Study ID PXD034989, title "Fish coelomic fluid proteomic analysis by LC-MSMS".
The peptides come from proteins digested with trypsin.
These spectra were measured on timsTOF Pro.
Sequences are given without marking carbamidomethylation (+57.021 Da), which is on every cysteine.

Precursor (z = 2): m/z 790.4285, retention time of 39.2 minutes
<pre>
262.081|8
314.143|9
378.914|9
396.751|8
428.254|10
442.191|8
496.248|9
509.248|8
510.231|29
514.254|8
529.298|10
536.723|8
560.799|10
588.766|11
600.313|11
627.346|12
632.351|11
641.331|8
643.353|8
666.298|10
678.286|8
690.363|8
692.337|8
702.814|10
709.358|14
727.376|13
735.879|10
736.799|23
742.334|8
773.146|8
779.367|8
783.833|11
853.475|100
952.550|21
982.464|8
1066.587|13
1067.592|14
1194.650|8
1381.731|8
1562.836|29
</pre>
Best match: TVGGAGANVPINTPSPK (prob. 99%)
Mods: none; Bond coverage: 8 of 16; Source protein: Cathepsin D-like (LOC115196324, A0A673X668); Residues: 52-68; Measured neutral mass: 1578.842 Da
Assignments: y4 (428.254), y5 (529.298), y6 (643.353), y8 (853.475), y9 (952.550), y10 (1066.587), y12 (1194.650), y15²⁺ (690.363), b7 (514.254), b9 (727.376), y11-NH3²⁺ (560.799), b7-H2O (496.248), b9-H2O (709.358), y10 isotope (1067.592)